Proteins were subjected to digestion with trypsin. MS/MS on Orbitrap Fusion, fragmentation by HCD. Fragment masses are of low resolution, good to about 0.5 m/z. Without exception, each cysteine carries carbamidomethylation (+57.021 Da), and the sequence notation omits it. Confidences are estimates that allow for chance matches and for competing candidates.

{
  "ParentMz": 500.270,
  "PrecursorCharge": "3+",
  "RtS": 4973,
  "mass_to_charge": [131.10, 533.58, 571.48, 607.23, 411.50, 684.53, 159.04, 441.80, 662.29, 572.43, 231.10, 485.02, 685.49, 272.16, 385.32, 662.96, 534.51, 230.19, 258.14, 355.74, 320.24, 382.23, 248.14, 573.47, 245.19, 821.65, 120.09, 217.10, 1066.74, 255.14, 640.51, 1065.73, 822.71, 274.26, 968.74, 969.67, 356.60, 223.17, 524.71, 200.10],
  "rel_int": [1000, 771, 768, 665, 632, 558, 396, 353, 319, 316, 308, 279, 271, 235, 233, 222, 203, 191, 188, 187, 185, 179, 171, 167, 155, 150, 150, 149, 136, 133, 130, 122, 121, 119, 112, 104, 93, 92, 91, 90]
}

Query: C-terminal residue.
Arginine, written R.

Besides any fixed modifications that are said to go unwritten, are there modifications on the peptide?
No, none.

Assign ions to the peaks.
[(272.16, "y2"), (385.32, "y3"), (571.48, "y4"), (684.53, "y5"), (821.65, "y6"), (411.50, "y6 2+"), (968.74, "y7"), (485.02, "y7 2+"), (1065.73, "y8"), (533.58, "y8 2+"), (607.23, "y9 2+"), (662.96, "b11 2+"), (255.14, "y2-NH3"), (131.10, "a2"), (120.09, "imm. F"), (572.43, "y4 isotope"), (685.49, "y5 isotope")]

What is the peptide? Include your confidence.
SAQFPFHIWLPR
Reliability: 99%

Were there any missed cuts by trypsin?
Missed sites: 0.